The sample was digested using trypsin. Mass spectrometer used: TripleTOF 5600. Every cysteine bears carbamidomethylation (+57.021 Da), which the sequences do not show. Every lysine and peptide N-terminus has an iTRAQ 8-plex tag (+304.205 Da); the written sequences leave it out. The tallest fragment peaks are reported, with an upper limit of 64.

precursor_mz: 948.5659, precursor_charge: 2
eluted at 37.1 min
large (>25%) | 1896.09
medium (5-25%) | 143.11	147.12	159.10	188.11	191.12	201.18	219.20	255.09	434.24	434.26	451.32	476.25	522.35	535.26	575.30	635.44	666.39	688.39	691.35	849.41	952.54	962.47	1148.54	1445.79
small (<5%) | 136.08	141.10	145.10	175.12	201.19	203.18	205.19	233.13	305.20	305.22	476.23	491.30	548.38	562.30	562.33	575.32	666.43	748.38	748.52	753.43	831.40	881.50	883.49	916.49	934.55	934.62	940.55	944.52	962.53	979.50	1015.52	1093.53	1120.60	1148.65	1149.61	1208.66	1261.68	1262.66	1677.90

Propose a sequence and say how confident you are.
  EGAEGTIWLLAK | 99%

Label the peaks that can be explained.
- y1, 451.32
- y2, 522.35
- y3, 635.44
- y4, 748.52
- b1, 434.26
- b4, 691.35
- b5, 748.38
- b6, 849.41
- b9, 1261.68
- b11, 1445.79
- b6-H2O, 831.40
- precursor, 1896.09

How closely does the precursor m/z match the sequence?
Theory gives m/z 948.5562; the error is then +10.3 ppm.